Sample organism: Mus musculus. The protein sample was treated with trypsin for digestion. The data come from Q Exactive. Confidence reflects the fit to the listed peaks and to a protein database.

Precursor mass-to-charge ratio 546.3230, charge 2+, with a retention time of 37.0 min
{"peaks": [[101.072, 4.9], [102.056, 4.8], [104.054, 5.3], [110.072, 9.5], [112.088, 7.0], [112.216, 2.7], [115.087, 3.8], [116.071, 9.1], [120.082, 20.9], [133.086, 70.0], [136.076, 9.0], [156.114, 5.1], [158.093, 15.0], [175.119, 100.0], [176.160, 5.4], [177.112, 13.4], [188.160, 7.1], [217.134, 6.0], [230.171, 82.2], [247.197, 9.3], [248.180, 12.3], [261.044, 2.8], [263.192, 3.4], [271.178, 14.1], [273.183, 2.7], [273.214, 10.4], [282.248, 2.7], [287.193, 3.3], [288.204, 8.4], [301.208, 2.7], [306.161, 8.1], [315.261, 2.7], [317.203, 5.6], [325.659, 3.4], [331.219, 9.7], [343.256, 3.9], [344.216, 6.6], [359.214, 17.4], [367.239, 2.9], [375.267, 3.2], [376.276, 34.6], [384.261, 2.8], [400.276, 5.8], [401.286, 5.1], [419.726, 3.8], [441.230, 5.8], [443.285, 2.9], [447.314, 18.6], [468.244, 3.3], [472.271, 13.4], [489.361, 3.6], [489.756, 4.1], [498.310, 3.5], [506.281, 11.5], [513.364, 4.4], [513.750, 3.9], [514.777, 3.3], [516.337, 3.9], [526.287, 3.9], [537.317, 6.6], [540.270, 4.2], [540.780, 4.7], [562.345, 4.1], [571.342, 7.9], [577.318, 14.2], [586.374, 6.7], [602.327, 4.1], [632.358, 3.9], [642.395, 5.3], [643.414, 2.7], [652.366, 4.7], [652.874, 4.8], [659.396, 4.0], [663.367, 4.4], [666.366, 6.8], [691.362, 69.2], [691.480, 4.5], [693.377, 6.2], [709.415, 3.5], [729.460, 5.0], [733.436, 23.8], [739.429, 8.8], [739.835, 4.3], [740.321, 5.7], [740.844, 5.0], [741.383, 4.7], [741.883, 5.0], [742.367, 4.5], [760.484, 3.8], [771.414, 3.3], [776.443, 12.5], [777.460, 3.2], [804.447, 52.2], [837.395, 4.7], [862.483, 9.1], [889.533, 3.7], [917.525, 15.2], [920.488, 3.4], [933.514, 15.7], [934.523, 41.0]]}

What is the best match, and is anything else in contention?
[TMT6plex]-EFANLIR
Reliability: 0.98

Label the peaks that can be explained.
mz,ion
175.119,y1
288.204,y2
401.286,y3
586.374,y5
733.436,y6
359.214,b1
506.281,b2
577.318,b3
691.362,b4
804.447,b5
917.525,b6
158.093,y1-NH3
271.178,y2-NH3
384.261,y3-NH3
498.310,y4-NH3
331.219,a1
663.367,a4
889.533,a6
537.317,parent-H2O^2+
102.056,E immonium
112.088,R-NH3 immonium
120.082,F immonium
230.171,cleaved tag

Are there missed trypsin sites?
Zero.

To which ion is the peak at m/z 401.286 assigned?
m/z 401.286 corresponds to y3, i.e. the last 3 residues (LIR), charge 1+.